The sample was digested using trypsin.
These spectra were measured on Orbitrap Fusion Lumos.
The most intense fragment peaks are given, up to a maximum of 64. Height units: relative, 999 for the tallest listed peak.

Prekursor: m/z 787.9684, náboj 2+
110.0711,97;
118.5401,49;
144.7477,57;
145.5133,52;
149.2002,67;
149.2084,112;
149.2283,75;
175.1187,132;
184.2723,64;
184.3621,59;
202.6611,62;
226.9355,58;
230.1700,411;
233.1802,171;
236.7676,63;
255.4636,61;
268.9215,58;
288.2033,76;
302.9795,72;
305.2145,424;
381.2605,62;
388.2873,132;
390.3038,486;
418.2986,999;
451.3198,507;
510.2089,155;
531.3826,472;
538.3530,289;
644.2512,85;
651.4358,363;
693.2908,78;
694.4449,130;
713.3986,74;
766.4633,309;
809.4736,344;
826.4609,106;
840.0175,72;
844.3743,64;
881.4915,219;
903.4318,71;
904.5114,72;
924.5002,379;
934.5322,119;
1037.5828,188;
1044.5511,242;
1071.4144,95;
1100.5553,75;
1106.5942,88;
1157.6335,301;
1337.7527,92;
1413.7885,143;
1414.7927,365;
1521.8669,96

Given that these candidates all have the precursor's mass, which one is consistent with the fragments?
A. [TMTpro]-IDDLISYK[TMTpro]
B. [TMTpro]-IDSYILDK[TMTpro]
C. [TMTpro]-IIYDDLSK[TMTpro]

C ([TMTpro]-IIYDDLSK[TMTpro]). How many b and y ions does each candidate match? 3 for A, 3 for B and 13 for C.

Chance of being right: 0.99
Peak labels: b1 = 418.2986; y1 = 451.3198; a1 = 390.3038; b2 = 531.3826; cleaved tag = 305.2145; b5 = 924.5002; y3 = 651.4358; b4 = 809.4736; y4 = 766.4633; y7 = 1157.6335; y2 = 538.3530; y6 = 1044.5511; y5 = 881.4915; b6 = 1037.5828; b3 = 694.4449